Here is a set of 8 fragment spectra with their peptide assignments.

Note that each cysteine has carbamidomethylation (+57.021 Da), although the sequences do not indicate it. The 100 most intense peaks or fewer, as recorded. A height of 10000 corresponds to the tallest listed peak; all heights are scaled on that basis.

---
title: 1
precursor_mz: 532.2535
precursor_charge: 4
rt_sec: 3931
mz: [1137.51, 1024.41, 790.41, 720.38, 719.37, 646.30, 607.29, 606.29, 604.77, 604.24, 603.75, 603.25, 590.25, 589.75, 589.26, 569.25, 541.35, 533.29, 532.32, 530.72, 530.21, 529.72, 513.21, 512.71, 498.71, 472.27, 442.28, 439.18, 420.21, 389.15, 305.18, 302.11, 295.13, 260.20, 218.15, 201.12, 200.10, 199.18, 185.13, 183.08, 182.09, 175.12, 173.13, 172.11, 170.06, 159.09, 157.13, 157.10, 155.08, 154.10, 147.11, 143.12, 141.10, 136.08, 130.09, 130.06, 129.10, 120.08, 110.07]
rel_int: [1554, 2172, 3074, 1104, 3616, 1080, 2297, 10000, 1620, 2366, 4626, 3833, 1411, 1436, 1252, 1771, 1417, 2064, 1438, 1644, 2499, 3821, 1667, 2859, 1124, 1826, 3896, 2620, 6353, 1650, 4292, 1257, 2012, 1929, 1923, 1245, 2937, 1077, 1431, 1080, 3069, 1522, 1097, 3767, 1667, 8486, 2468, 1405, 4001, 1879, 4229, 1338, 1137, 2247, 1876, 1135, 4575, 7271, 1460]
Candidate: QAPSSDSHHEFLALWDSAK (prob. 0.90)
Modifications: none; Monoisotopic mass: 2124.9865 Da; Mass error: -0.7 ppm; Order not shown by the fragments: Q1-A2, P3-L12
Ions assigned: 606.29 is y5+; 159.09 is W immonium; 120.08 is F immonium; 420.21 is y4+; 603.75 is b11-NH3++; 129.10 is y1-H2O+; 305.18 is y3+; 147.11 is y1+; 603.25 is b11-H2O++; 529.72 is b10-H2O++; 172.11 is a2+; 719.37 is y6+; 790.41 is y7+; 182.09 is b2-H2O+; 200.10 is b2+; 530.21 is b10-NH3++; 157.13 is internal LA-CO; 604.24 is b11-NH3++ iso1; 607.29 is y5+ iso1; 295.13 is y5-NH3++; 218.15 is y2+; 130.09 is y1-NH3+; 389.15 is internal WDS; 530.72 is b10-NH3++ iso1; 110.07 is H immonium; 185.13 is internal LA; 302.11 is internal WD; 589.26 is y5-NH3+; 201.12 is y2-NH3+; 720.38 is y6+ iso1; 183.08 is b2-NH3+

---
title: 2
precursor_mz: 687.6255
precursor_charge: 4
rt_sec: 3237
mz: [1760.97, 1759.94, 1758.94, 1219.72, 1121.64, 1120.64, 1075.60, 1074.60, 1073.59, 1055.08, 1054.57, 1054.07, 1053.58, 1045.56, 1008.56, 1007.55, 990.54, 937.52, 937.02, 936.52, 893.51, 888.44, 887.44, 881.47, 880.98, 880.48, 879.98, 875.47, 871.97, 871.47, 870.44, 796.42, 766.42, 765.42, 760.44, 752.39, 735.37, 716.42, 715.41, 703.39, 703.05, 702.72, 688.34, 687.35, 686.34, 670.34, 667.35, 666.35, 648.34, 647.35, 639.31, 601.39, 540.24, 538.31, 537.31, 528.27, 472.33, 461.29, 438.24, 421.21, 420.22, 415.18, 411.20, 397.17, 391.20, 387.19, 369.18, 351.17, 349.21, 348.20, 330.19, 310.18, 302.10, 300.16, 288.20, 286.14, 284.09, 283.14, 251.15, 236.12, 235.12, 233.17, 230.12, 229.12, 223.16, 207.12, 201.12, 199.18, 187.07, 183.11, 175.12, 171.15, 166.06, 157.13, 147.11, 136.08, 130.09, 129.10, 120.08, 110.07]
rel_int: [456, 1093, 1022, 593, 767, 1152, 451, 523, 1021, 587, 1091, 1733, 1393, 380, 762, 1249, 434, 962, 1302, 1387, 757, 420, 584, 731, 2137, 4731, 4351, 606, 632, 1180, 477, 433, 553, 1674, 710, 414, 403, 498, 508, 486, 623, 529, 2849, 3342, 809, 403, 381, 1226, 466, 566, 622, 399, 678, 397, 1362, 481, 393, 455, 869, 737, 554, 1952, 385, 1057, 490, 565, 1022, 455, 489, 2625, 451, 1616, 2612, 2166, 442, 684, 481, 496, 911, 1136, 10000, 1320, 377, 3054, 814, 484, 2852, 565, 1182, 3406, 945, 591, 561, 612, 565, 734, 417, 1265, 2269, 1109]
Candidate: LDGEIIPHIPANQEVLNKVEVQYK picked at isotope +1 (prob. 0.90)
Modifications: none; Monoisotopic mass: 2745.4701 Da; Order not shown by the fragments: L1-D2, P7-H8, P10-V15
Ions assigned: 235.12 is internal PH; 880.48 is y15++ iso1; 879.98 is y15++; 229.12 is b2+; 201.12 is a2+; 348.20 is internal IPH; 302.10 is internal DGE; 300.16 is internal GEI; 880.98 is y15++ iso2; 415.18 is b4+; 1054.07 is y18++ iso1; 765.42 is y6+; 310.18 is y2+; 1053.58 is y18++; 936.52 is y16++; 537.31 is y4+; 937.02 is y16++ iso1; 129.10 is y1-H2O+; 1007.55 is y8+; 666.35 is y5+; 187.07 is internal GE; 871.47 is y15-NH3++; 1120.64 is y9+; 236.12 is internal PH iso1; 110.07 is H immonium; 1759.94 is y15+ iso1; 1054.57 is y18++ iso2; 397.17 is b4-H2O+; 1758.94 is y15+; 937.52 is y16++ iso2; 251.15 is internal HI; 438.24 is y3+; 223.16 is internal HI-CO; 1121.64 is y9+ iso1; 1008.56 is y8+ iso1; 893.51 is y7+; 421.21 is y3-NH3+; 136.08 is Y immonium; 881.47 is y15++ iso3; 286.14 is b3+; 540.24 is internal PANQE; 871.97 is y15-NH3++ iso1; 703.05 is y18+++ iso1; 639.31 is internal PANQEV; 875.47 is b8+; 1055.08 is y18++ iso3; 147.11 is y1+; 387.19 is a4+; 420.22 is y3-H2O+; 766.42 is y6+ iso1; 702.72 is y18+++; 283.14 is internal PAN; 391.20 is internal VQY; 349.21 is internal IPH iso1; 703.39 is y18+++ iso2; 207.12 is internal PH-CO; 284.09 is internal DGE-H2O; 528.27 is b5+; 648.34 is y5-H2O+; 461.29 is internal IIPH; 990.54 is y8-NH3+; 130.09 is y1-NH3+; 538.31 is y4+ iso1; 411.20 is internal PANQ; 667.35 is y5+ iso1; 230.12 is b2+ iso1

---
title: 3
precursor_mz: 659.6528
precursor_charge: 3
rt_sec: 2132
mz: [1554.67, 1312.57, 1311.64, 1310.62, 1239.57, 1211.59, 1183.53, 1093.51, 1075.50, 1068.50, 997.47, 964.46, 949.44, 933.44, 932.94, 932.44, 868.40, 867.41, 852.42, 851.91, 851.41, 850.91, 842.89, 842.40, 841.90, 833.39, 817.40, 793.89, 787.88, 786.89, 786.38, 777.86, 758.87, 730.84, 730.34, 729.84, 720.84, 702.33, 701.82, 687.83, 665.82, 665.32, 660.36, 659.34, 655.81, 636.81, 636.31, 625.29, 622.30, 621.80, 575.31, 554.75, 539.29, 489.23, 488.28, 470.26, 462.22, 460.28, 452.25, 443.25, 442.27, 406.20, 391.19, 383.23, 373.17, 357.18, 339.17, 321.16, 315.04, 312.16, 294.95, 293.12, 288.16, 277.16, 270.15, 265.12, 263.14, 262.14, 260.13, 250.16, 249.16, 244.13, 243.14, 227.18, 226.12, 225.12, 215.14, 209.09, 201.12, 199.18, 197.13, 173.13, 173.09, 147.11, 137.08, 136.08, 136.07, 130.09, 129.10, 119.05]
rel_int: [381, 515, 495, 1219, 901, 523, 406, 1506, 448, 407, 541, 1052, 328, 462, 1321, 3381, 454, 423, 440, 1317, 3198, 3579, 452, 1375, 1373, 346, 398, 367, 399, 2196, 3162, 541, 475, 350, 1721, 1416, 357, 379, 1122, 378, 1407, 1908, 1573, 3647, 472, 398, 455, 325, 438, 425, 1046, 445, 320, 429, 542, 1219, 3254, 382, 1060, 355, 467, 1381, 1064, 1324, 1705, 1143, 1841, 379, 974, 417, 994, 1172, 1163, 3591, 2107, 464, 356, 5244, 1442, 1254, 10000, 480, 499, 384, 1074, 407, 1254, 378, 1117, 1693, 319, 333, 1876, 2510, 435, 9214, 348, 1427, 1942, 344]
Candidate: LYELESHRDQMIAEDK (prob. 0.99)
Modifications: none; Monoisotopic mass: 1975.9309 Da; Mass error: +2.8 ppm; Order not shown by the fragments: H7-R8, D9-Q10
Ions assigned: 249.16 is a2+; 136.08 is Y immonium; 262.14 is y2+; 277.16 is b2+; 850.91 is y14++; 932.44 is y15++; 462.22 is y4+; 851.41 is y14++ iso1; 786.38 is y13++; 147.11 is y1+; 786.89 is y13++ iso1; 129.10 is y1-H2O+; 665.32 is y11++; 730.34 is y12++ iso1; 373.17 is y3-H2O+; 130.09 is y1-NH3+; 729.84 is y12++; 665.82 is y11++ iso1; 406.20 is b3+; 842.40 is y14-H2O++ iso1; 841.90 is y14-H2O++; 932.94 is y15++ iso1; 851.91 is y14++ iso2; 215.14 is internal EL-CO; 250.16 is a2+ iso1; 293.12 is internal YE; 288.16 is y5++; 701.82 is b11++; 391.19 is y3+; 575.31 is y5+; 777.86 is y13-NH3++; 243.14 is internal EL; 1311.64 is y11-H2O+; 244.13 is y2-H2O+; 265.12 is internal YE-CO; 933.44 is y15++ iso2; 636.31 is b10++; 852.42 is y14++ iso3; 622.30 is y10++ iso1; 137.08 is Y immonium iso1; 621.80 is y10++; 225.12 is internal EL-H2O; 636.81 is b10++ iso1; 817.40 is y7-NH3+; 702.33 is b11++ iso1; 793.89 is b13++; 720.84 is y12-H2O++; 263.14 is y2+ iso1; 949.44 is y8+

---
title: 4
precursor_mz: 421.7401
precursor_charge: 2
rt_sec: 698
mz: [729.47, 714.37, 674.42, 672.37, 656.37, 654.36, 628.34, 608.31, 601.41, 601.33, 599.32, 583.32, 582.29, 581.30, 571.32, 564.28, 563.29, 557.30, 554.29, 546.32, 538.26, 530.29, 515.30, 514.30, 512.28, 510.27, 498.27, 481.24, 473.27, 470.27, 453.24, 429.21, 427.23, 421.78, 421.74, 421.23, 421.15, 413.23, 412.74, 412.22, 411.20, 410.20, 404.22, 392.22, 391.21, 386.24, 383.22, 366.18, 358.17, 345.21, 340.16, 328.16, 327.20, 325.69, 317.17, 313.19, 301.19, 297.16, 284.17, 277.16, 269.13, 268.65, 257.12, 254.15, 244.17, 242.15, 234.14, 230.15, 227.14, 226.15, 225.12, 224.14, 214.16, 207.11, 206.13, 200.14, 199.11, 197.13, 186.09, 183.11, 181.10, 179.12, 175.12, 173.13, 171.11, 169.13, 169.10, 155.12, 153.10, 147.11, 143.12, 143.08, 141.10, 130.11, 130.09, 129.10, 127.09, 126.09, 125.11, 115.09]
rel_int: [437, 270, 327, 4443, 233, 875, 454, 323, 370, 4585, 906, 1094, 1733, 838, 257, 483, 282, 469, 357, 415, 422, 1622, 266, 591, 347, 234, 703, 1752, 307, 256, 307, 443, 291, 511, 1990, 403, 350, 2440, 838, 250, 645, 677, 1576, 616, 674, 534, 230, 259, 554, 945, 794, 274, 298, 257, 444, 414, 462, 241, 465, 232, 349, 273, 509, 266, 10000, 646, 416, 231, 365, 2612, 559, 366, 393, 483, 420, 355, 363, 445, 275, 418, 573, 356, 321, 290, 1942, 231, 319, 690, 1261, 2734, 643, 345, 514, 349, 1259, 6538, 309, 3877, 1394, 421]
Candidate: (ac)-KAAGGATPK (prob. 0.99)
Modifications: acetylation on the N-terminus; Monoisotopic mass: 841.4658 Da; Mass error: -0.1 ppm; Order not shown by the fragments: none
Ions assigned: 244.17 is y2+; 129.10 is y1-H2O+; 601.33 is y7+; 672.37 is y8+; 147.11 is y1+; 226.15 is y2-H2O+; 413.23 is parent-NH3++; 421.74 is parent++; 171.11 is b1+; 481.24 is b6-NH3+; 582.29 is b7-NH3+; 530.29 is y6+; 130.09 is y1-NH3+; 583.32 is y7-H2O+; 345.21 is y3+; 599.32 is b7+; 654.36 is y8-H2O+; 412.74 is parent-H2O++; 581.30 is b7-H2O+; 498.27 is b6+; 410.20 is b5-NH3+; 242.15 is b2+; 143.12 is a1+; 181.10 is internal TP-H2O; 225.12 is b2-NH3+; 257.12 is internal AAGG; 115.09 is internal AA-CO; 313.19 is b3+; 214.16 is a2+; 224.14 is b2-H2O+; 227.14 is y2-NH3+; 199.11 is internal TP; 130.11 is y1-H2O+ iso1; 512.28 is y6-H2O+; 143.08 is internal AA; 473.27 is y5+; 327.20 is y3-H2O+; 427.23 is b5+; 186.09 is internal AGG; 571.32 is a7+; 470.27 is a6+

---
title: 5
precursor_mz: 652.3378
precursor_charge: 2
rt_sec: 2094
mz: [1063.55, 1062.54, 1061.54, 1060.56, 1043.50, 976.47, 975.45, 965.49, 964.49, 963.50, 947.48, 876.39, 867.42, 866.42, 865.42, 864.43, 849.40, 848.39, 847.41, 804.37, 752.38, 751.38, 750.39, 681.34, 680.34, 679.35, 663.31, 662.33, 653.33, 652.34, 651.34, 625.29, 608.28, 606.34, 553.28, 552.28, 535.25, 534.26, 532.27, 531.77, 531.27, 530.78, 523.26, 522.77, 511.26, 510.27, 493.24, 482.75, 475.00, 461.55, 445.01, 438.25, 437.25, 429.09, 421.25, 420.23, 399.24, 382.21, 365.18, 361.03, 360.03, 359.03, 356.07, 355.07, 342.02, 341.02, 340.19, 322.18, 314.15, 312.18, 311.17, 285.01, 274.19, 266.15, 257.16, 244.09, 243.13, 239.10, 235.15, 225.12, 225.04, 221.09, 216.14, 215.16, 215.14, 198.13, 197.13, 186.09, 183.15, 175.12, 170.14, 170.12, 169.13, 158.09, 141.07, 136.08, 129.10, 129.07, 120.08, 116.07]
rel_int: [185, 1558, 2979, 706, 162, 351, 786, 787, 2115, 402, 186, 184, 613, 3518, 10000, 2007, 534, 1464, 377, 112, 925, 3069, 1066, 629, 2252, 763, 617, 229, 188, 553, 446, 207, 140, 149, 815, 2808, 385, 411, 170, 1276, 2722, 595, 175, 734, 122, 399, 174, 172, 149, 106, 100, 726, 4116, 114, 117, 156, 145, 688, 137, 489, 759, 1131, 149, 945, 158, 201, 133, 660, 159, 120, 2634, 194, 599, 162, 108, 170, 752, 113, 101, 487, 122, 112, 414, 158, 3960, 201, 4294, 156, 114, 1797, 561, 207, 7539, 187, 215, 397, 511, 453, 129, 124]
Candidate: ELPVNAQN(deam)YVR (prob. 0.99)
Modifications: deamidation on N8; Monoisotopic mass: 1302.6568 Da; Mass error: +3.2 ppm; Order not shown by the fragments: E1-L2
Ions assigned: 865.42 is y7+; 169.13 is internal PV-CO; 197.13 is internal PV; 437.25 is y3+; 215.14 is a2+; 866.42 is y7+ iso1; 751.38 is y6+; 1061.54 is y9+; 552.28 is y4+; 531.27 is y9++; 311.17 is internal PVN; 680.34 is y5+; 964.49 is y8+; 175.12 is y1+; 1062.54 is y9+ iso1; 848.39 is y7-NH3+; 531.77 is y9++ iso1; 752.38 is y6+ iso1; 553.28 is y4+ iso1; 965.49 is y8+ iso1; 243.13 is b2+; 522.77 is y9-NH3++; 438.25 is y3+ iso1; 382.21 is internal PVNA; 322.18 is b3-H2O+; 681.34 is y5+ iso1; 663.31 is y5-NH3+; 867.42 is y7+ iso2; 274.19 is y2+; 170.14 is internal PV-CO iso1; 652.34 is parent++; 849.40 is y7-NH3+ iso1; 225.12 is b2-H2O+; 216.14 is a2+ iso1; 510.27 is internal PVNAQ; 136.08 is Y immonium; 535.25 is y4-NH3+; 625.29 is internal PVNAQN(deam); 198.13 is internal PV iso1; 158.09 is y1-NH3+; 1063.55 is y9+ iso2; 482.75 is y8++; 532.27 is y9++ iso2; 244.09 is internal QN(deam); 314.15 is internal NAQ; 186.09 is internal NA; 420.23 is y3-NH3+; 340.19 is b3+; 312.18 is internal PVN iso1; 421.25 is b4-H2O+; 257.16 is y2-NH3+

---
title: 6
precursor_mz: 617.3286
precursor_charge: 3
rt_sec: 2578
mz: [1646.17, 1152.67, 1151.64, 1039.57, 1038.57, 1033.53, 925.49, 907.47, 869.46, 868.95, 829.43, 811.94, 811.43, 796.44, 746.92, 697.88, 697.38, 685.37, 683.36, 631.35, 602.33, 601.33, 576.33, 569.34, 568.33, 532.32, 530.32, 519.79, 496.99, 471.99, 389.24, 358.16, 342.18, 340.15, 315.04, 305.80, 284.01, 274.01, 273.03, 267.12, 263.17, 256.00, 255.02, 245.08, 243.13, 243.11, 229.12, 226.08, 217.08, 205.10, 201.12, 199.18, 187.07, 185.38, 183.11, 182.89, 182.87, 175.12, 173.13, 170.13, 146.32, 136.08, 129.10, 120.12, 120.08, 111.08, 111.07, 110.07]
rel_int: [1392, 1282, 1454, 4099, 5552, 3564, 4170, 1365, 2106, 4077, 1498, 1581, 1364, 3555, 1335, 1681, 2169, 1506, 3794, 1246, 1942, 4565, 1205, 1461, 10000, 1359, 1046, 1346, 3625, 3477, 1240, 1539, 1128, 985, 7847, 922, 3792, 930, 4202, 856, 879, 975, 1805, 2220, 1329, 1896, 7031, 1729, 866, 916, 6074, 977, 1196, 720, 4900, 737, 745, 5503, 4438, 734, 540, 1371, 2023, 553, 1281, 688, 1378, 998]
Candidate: IDQ(deam)VNQLLELDHQKR (prob. 0.99)
Modifications: deamidation on Q3; Monoisotopic mass: 1848.9694 Da; Mass error: -2.9 ppm; Order not shown by the fragments: N5-Q6, H12-K14
Ions assigned: 568.33 is y4+; 229.12 is b2+; 201.12 is a2+; 1038.57 is y8+; 175.12 is y1+; 925.49 is b8+; 1039.57 is y8+ iso1; 868.95 is y14++; 683.36 is y5+; 796.44 is y6+; 245.08 is internal DQ(deam); 697.38 is y11++; 869.46 is y14++ iso1; 243.11 is internal NQ; 697.88 is y11++ iso1; 811.94 is y13++ iso1; 358.16 is b3+; 829.43 is b14-H2O++; 569.34 is y4+ iso1; 1151.64 is y9+; 907.47 is b8-H2O+; 811.43 is y13++; 519.79 is y8++; 746.92 is y12++; 243.13 is internal LE; 631.35 is y10-H2O++; 576.33 is y9++; 342.18 is y5++; 110.07 is H immonium; 340.15 is b3-H2O+; 217.08 is internal DQ(deam)-CO

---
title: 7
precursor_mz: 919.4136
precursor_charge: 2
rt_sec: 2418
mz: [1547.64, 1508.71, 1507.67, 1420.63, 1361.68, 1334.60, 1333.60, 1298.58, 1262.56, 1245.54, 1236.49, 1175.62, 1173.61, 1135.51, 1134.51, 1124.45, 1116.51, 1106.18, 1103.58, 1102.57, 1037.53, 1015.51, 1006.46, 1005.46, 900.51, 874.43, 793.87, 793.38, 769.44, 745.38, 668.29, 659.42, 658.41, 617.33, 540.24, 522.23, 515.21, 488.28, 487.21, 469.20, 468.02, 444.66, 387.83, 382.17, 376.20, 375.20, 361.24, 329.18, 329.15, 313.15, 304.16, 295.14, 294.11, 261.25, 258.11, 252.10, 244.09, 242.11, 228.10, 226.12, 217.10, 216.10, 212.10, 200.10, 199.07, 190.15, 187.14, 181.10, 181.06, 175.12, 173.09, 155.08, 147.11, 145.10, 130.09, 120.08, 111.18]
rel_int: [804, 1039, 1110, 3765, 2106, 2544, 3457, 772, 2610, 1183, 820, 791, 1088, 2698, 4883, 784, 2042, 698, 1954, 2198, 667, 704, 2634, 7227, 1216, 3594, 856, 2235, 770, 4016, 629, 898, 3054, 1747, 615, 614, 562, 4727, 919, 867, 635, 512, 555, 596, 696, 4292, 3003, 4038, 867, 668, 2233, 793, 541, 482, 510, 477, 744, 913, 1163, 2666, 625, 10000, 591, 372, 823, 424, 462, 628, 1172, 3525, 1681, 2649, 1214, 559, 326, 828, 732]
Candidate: ATASSSAQEMEQQ(deam)LAER (prob. 0.95)
Modifications: deamidation on Q13; Monoisotopic mass: 1836.8160 Da; Mass error: -1.8 ppm; Order not shown by the fragments: A1-T2, A3-S4
Ions assigned: 1005.46 is y8+; 1134.51 is y9+; 488.28 is y4+; 375.20 is y3+; 745.38 is y6+; 1420.63 is y12+; 874.43 is y7+; 175.12 is y1+; 1333.60 is y11+; 1135.51 is y9+ iso1; 226.12 is b3-H2O+; 155.08 is b2-H2O+; 1006.46 is y8+ iso1; 1262.56 is y10+; 1334.60 is y11+ iso1; 304.16 is y2+; 1116.51 is y9-H2O+; 617.33 is y5+; 173.09 is b2+; 1245.54 is y10-NH3+; 1507.67 is y13+; 487.21 is b6-H2O+; 329.15 is internal AQE; 376.20 is y3+ iso1; 313.15 is b4-H2O+; 145.10 is a2+; 258.11 is internal QE

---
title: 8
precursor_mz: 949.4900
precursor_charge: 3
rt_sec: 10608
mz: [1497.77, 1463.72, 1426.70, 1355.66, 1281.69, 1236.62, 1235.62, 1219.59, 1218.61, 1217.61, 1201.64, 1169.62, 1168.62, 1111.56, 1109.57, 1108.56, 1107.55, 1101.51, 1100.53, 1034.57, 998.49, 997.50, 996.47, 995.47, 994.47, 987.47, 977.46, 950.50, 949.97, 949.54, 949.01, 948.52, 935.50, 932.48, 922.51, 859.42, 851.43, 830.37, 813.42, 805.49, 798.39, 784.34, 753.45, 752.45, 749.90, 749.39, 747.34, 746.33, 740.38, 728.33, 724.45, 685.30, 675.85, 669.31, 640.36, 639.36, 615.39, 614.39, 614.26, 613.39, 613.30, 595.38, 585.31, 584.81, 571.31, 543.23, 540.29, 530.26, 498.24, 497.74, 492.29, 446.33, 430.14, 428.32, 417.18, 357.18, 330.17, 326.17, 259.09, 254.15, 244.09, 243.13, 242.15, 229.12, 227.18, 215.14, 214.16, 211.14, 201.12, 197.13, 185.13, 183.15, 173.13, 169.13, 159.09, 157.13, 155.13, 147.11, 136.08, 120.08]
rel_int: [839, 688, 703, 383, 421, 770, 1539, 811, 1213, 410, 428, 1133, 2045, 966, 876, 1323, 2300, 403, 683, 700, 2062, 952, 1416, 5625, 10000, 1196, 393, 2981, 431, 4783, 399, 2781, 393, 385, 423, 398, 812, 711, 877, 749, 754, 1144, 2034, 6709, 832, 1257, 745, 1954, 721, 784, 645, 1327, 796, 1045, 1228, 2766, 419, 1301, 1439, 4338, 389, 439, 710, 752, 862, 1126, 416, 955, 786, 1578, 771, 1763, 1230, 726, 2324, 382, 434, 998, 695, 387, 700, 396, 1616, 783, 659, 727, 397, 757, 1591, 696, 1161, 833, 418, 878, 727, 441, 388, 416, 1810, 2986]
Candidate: VLHAAFIPFGDITDIQIPLDYETEK picked at isotope +1 (prob. 0.90)
Modifications: none; Monoisotopic mass: 2844.4586 Da; Order not shown by the fragments: V1-A5, P8-D11, P18-L19, Y21-E24
Ions assigned: 994.47 is y8+; 752.45 is b7+; 995.47 is y8+ iso1; 120.08 is F immonium; 639.36 is b6+; 417.18 is internal PFGD; 1107.55 is y9+; 1168.62 is b11+; 753.45 is b7+ iso1; 136.08 is Y immonium; 242.15 is internal IQ; 201.12 is internal DI-CO; 497.74 is y8++; 1235.62 is y10+; 1108.56 is y9+ iso1; 749.39 is b14++; 640.36 is b6+ iso1; 1218.61 is y10-H2O+ iso1; 784.34 is y6+; 1169.62 is b11+ iso1; 669.31 is y5+; 326.17 is internal PLD; 530.26 is internal PFGDI; 1109.57 is y9+ iso2; 1497.77 is b14+; 183.15 is internal IP-CO; 749.90 is b14++ iso1; 498.24 is y8++ iso1; 229.12 is internal DI; 492.29 is b5+; 1236.62 is y10+ iso1; 211.14 is internal IP; 584.81 is b11++; 215.14 is internal IT; 740.38 is b14-H2O++; 585.31 is b11++ iso1; 197.13 is internal IT-H2O; 1463.72 is y12+; 724.45 is a7+; 330.17 is internal DIT; 1281.69 is b12+; 147.11 is y1+; 1217.61 is y10-H2O+; 214.16 is internal IQ-CO; 357.18 is internal DIQ

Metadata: In terms of species, the sample is from Homo sapiens. enzyme=trypsin. The spectra were recorded with HCD fragmentation.